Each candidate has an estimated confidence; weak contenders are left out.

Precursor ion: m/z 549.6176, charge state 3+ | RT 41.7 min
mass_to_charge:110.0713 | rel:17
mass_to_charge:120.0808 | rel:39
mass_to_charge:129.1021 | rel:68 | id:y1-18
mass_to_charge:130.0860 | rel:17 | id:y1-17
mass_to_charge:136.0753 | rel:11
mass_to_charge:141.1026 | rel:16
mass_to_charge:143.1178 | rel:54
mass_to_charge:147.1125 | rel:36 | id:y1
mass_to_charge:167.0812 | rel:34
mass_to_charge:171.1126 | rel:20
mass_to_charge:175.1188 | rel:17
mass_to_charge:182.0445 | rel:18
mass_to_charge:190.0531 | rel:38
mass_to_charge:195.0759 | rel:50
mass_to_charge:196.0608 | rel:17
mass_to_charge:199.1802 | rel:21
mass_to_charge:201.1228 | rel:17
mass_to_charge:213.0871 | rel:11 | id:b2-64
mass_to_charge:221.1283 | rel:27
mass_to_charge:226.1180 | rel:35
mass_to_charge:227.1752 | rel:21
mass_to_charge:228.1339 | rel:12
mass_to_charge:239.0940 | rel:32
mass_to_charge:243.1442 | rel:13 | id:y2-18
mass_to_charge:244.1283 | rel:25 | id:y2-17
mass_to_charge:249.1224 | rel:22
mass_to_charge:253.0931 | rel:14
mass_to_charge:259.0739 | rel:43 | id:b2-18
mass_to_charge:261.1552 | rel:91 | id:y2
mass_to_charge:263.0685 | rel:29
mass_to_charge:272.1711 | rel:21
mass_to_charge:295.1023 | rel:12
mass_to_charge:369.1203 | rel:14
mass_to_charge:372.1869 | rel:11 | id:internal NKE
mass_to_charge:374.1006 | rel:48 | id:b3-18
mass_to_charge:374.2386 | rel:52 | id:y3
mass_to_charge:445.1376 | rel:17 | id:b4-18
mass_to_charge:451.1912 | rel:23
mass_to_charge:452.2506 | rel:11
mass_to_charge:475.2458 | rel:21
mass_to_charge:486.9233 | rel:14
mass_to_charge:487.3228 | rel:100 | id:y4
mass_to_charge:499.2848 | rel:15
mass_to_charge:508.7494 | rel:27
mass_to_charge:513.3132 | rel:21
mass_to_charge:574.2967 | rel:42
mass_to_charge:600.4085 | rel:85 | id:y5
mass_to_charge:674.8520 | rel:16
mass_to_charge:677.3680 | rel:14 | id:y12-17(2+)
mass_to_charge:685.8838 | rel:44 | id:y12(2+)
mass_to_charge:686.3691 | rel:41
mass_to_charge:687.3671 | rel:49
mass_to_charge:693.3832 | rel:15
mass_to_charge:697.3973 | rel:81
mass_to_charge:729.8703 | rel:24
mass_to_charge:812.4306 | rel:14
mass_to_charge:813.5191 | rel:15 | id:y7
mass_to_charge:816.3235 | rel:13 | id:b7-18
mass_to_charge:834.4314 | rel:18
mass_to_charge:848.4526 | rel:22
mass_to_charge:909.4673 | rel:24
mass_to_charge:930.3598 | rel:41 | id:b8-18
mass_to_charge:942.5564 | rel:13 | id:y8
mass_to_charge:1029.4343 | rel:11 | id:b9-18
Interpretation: EM(ox)DANKENVILINK
Reliability: firm, 99%
Also possible: -
Mods: oxidation on M2
Precursor error: -2.2 ppm
Backbone bonds with an ion: 8 of 13
Organism: Homo sapiens

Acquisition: The origin of the sample is Homo sapiens. The proteins had been digested by trypsin. Dissociation method: HCD.